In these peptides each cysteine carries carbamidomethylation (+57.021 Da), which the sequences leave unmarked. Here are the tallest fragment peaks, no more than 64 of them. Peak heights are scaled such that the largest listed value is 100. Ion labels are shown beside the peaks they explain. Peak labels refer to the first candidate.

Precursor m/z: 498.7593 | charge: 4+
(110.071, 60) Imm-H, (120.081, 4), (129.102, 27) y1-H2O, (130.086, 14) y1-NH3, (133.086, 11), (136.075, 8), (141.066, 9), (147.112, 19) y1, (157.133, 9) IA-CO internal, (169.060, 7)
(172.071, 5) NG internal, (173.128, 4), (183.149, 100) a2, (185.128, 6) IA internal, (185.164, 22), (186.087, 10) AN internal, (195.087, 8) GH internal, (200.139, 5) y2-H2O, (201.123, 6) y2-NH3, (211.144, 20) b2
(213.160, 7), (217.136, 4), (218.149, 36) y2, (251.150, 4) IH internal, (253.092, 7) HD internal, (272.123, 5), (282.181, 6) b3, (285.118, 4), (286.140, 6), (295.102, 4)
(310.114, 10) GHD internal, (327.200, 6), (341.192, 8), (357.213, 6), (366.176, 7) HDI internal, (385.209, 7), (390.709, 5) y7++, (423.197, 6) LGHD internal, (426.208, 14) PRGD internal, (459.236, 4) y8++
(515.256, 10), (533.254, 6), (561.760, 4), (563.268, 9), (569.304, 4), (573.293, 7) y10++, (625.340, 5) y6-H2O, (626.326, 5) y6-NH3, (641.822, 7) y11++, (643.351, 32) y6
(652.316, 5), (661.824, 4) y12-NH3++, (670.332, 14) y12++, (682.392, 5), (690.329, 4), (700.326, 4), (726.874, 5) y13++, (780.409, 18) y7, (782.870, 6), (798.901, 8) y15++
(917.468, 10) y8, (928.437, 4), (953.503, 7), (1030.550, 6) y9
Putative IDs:
#1 PIANGSLGHDIHHPRGDAK, 0.99
Theoretical neutral mass: 1991.0086 Da
Mass error: -0.2 ppm
Matched intensity: 72%
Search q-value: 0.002
Peptide ends: one end was not made by the enzyme

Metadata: The peptides come from proteins digested with trypsin. Setup: Q Exactive, HCD.